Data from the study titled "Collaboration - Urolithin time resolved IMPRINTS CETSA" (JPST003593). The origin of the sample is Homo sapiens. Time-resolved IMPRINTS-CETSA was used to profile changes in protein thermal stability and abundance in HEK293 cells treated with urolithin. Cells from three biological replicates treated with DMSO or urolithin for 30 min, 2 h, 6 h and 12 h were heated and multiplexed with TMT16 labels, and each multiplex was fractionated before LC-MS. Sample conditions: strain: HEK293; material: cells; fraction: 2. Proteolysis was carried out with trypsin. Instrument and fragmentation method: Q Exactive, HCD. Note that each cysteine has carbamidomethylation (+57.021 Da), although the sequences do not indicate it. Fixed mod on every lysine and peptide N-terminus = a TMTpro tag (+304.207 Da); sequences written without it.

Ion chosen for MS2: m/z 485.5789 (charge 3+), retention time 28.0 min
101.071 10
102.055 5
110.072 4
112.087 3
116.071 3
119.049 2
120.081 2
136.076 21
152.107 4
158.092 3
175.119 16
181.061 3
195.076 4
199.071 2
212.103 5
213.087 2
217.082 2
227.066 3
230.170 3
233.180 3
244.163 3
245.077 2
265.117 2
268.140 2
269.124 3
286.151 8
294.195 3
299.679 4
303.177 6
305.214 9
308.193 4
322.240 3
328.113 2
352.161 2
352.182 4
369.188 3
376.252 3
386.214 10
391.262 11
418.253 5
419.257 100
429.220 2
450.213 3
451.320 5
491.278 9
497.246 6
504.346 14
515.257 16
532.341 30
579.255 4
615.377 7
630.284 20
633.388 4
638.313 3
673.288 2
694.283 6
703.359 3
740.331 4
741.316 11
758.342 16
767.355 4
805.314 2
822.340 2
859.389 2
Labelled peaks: Q immonium = 101.07, E immonium = 102.06, R-17 immonium = 112.09, y1-17 = 158.09, y1 = 175.12, internal DE-28 = 217.08, internal DE-18 = 227.07, internal DE = 245.08, y2-17 = 286.15, y2 = 303.18, tag ion = 305.21, y3-64 = 386.21, a1 = 391.26, b1 = 419.26, y3 = 450.21, a2 = 504.35, y4-64 = 515.26, b2 = 532.34, y4 = 579.26, b3-18 = 615.38, y5-64 = 630.28, b3 = 633.39, y5 = 694.28, y6-64 = 758.34, y6-17 = 805.31, y6 = 822.34, y7-64 = 859.39
Putative IDs:
1. NLTQDEM(+15.99)QR	0.99
Elemental formula: C52[13C]7H100N16[15N]2O22S
Error: -0.5 ppm
Backbone bonds with an ion: 8 of 8
Protein match: Eukaryotic translation initiation factor 3 subunit A (EIF3A, Q14152)
Protein positions: 309-317
Order not shown by the fragments: none